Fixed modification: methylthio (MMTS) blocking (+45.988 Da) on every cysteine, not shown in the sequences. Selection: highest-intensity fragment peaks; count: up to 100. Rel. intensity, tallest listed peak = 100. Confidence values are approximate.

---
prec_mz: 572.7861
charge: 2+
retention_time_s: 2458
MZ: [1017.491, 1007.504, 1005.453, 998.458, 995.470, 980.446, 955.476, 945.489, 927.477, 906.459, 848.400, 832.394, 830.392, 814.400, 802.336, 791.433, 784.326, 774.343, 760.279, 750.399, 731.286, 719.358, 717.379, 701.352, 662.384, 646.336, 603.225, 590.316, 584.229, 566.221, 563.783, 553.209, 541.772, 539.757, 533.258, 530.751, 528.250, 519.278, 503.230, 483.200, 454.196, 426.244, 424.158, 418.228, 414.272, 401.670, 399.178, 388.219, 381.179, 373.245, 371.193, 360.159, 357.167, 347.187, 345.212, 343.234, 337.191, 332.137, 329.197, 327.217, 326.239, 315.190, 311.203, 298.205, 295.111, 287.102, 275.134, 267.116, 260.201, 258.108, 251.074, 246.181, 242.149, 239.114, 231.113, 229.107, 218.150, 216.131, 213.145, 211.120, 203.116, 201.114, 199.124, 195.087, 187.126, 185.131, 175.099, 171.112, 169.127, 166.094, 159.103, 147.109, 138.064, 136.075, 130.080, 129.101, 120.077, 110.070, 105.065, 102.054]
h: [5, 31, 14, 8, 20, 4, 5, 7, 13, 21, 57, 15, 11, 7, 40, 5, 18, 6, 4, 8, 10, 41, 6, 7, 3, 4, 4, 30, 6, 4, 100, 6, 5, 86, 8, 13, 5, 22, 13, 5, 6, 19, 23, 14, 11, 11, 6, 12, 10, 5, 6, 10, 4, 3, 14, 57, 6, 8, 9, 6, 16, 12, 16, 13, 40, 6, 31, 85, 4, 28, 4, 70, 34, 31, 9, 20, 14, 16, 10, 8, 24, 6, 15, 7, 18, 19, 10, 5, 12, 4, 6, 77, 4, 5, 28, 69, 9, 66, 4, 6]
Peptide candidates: {"HTDQ(+0.98)TFAPVK": "very strong"}
Formula: C51H77N13O17
Monoisotopic mass: 1143.5560 Da
Explained intensity: 32%
Protein match: glutathione transferase (HPBE_LOCUS24665, A0A183GPP6)
Protein positions: 34-43
Peak annotations: {"246.181": "y2", "343.234": "y3", "414.272": "y4", "662.384": "y6", "791.433": "y7", "906.459": "y8", "1007.504": "y9", "239.114": "b2", "584.229": "b5", "802.336": "b7", "401.670": "b7 2+", "998.458": "b9", "129.101": "y1-H2O", "566.221": "b5-H2O", "784.326": "b7-H2O", "980.446": "b9-H2O", "211.120": "a2", "774.343": "a7", "563.783": "prec-H2O 2+", "110.070": "immonium H"}

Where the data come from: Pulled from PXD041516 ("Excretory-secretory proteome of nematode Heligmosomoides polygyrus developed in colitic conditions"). The sample comes from Heligmosomoides polygyrus bakeri. Recorded for this sample: material: excretory-secretory products; time: L4 stage (6 days post infection). The protease used was trypsin. The mass spectrometer was LTQ Orbitrap Elite.